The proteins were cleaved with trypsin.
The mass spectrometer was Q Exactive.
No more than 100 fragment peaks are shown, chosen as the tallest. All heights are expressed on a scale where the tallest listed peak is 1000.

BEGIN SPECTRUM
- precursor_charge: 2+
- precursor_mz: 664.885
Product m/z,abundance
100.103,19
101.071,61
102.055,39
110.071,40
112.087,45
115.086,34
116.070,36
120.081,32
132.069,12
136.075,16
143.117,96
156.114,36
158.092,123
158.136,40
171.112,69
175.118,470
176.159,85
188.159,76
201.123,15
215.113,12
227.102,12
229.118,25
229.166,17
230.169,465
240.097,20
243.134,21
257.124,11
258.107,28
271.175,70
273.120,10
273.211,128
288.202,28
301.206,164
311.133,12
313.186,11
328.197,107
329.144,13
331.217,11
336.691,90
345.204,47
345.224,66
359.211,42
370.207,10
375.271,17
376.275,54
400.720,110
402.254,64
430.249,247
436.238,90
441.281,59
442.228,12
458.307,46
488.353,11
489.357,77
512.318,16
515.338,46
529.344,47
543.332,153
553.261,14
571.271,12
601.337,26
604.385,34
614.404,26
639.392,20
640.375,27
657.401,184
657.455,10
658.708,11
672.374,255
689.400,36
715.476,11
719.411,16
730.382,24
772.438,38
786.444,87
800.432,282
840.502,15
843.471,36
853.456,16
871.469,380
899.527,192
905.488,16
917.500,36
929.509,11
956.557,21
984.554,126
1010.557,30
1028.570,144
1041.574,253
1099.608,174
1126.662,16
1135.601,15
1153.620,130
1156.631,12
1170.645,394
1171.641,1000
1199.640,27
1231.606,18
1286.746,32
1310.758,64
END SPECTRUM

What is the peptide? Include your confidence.
[TMT6plex]-AELEQALGIR (confidence 90%)

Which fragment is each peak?
| m/z | ion |
|---|---|
| 101.071 | immonium Q |
| 102.055 | immonium E |
| 112.087 | immonium R-NH3 |
| 143.117 | int. LG-CO |
| 158.092 | y1-NH3+ |
| 171.112 | int. LG |
| 175.118 | y1+ |
| 230.169 | intact tag |
| 240.097 | int. EQ-H2O |
| 243.134 | int. EL |
| 258.107 | int. EQ |
| 271.175 | y2-NH3+ |
| 273.211 | a1+ |
| 288.202 | y2+ |
| 301.206 | b1+ |
| 311.133 | int. EQA-H2O |
| 313.186 | int. QAL |
| 328.197 | y3-NH3+ |
| 329.144 | int. EQA |
| 345.224 | y3+ |
| 370.207 | int. QALG |
| 402.254 | a2+ |
| 430.249 | b2+ |
| 441.281 | y4-NH3+ |
| 442.228 | int. LEQA |
| 458.307 | y4+ |
| 512.318 | y5-NH3+ |
| 515.338 | a3+ |
| 529.344 | y5+ |
| 543.332 | b3+ |
| 640.375 | y6-NH3+ |
| 657.401 | y6+ |
| 672.374 | b4+ |
| 772.438 | a5+ |
| 786.444 | y7+ |
| 800.432 | b5+ |
| 843.471 | a6+ |
| 853.456 | b6-H2O+ |
| 871.469 | b6+ |
| 899.527 | y8+ |
| 956.557 | a7+ |
| 984.554 | b7+ |
| 1010.557 | y9-H2O+ |
| 1028.570 | y9+ |
| 1041.574 | b8+ |